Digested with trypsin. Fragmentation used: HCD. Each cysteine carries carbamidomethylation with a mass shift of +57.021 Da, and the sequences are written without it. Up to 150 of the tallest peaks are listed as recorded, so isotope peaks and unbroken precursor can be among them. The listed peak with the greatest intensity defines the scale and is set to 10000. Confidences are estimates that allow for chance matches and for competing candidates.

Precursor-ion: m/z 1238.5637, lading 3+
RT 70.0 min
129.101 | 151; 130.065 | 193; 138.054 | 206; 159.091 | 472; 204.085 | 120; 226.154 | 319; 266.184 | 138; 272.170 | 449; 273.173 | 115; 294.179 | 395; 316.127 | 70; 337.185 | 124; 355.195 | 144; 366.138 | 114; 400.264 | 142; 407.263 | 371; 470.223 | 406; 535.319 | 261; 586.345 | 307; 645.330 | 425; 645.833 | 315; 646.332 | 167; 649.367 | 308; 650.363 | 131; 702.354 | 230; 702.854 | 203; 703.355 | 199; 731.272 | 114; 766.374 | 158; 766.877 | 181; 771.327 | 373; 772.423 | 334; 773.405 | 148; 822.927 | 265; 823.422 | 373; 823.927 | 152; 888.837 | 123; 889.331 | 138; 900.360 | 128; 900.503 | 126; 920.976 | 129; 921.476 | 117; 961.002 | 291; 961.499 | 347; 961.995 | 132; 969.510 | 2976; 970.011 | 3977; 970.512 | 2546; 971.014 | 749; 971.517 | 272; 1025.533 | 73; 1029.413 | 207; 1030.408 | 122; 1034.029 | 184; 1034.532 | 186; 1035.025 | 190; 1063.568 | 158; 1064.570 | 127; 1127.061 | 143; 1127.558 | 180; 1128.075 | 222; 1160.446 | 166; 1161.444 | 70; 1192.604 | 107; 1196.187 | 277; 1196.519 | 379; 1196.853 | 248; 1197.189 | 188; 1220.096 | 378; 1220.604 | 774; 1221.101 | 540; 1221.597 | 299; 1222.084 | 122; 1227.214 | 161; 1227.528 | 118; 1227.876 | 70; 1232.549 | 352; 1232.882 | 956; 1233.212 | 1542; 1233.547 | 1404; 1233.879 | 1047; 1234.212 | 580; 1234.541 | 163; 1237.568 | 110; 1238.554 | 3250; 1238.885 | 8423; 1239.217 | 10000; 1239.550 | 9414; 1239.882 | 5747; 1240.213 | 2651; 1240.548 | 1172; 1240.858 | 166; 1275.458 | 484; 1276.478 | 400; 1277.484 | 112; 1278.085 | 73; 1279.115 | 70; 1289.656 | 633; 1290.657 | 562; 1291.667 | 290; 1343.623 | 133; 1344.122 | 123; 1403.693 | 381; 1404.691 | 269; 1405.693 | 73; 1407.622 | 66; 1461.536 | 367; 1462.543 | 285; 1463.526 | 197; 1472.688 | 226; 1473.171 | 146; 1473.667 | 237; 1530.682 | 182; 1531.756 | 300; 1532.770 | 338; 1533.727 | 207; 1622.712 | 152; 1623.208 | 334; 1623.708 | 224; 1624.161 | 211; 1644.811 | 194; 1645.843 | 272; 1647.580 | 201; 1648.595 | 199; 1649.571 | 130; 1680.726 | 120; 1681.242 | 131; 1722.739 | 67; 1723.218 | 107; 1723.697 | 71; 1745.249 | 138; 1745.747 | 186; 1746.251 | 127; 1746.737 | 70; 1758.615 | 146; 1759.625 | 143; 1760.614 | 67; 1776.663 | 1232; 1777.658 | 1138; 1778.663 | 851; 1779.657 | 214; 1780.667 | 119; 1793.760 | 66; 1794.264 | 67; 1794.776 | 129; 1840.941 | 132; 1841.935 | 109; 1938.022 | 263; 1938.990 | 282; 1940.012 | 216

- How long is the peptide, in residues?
  30 amino acid residues.

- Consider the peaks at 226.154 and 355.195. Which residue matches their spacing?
  Observed 129.041, residue mass 129.043, matched to glutamate (E).

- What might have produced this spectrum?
  1. KPEDWDEEMDGEWEPPVIQNPEYKGEWKPR (confidence 0.99)

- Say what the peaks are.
  W immonium: 159.091
b2: 226.154
y2: 272.170
y2 M+1: 273.173
PPV internal: 294.179
EW internal: 316.127
b3-H2O: 337.185
b3: 355.195
y3: 400.264
PPVI internal: 407.263
b4: 470.223
PPVIQ internal: 535.319
y4: 586.345
y10^2: 645.330
y10^2 M+1: 645.833
y10^2 M+2: 646.332
PPVIQN internal: 649.367
y11^2: 702.354
y11^2 M+1: 702.854
y11^2 M+2: 703.355
b12^2: 731.272
y12^2: 766.374
y12^2 M+1: 766.877
b6: 771.327
y13^2: 822.927
y13^2 M+1: 823.422
y13^2 M+2: 823.927
b14^2: 888.837
b14^2 M+1: 889.331
b7: 900.360
y7: 900.503
y15^2: 920.976
y15^2 M+1: 921.476
y16-NH3^2: 961.002
y16-NH3^2 M+1: 961.499
y16-NH3^2 M+2: 961.995
y16^2: 969.510
y16^2 M+1: 970.011
y16^2 M+2: 970.512
y16^2 M+3: 971.014
y17-NH3^2: 1025.533
b8: 1029.413
b8 M+1: 1030.408
y17^2: 1034.029
y17^2 M+1: 1034.532
y17^2 M+2: 1035.025
y8: 1063.568
y8 M+1: 1064.570
y18^2: 1127.061
y18^2 M+1: 1127.558
b9: 1160.446
b9 M+1: 1161.444
y9: 1192.604
y20^2: 1220.096
y20^2 M+1: 1220.604
y20^2 M+2: 1221.101
y20^2 M+3: 1221.597
prec-H2O^3: 1232.549
prec-NH3^3: 1232.882
prec-NH3^3 M+1: 1233.212
prec-NH3^3 M+2: 1233.547
prec-NH3^3 M+3: 1233.879
prec^3: 1238.554
prec^3 M+1: 1238.885
prec^3 M+2: 1239.217
prec^3 M+3: 1239.550
b10: 1275.458
y10: 1289.656
y10 M+1: 1290.657
y10 M+2: 1291.667
y11: 1403.693
y11 M+1: 1404.691
y11 M+2: 1405.693
b12: 1461.536
b12 M+1: 1462.543
y12: 1531.756
y12 M+1: 1532.770
y26^2: 1622.712
y26^2 M+1: 1623.208
y26^2 M+2: 1623.708
y13: 1644.811
b14-H2O: 1758.615
b14-H2O M+1: 1759.625
b14-H2O M+2: 1760.614
b14: 1776.663
b14 M+1: 1777.658
b14 M+2: 1778.663
b14 M+3: 1779.657
y15: 1840.941
y15 M+1: 1841.935
y16: 1938.022

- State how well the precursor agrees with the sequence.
  By calculation the m/z is 1238.5666, which means an error of -2.4 ppm.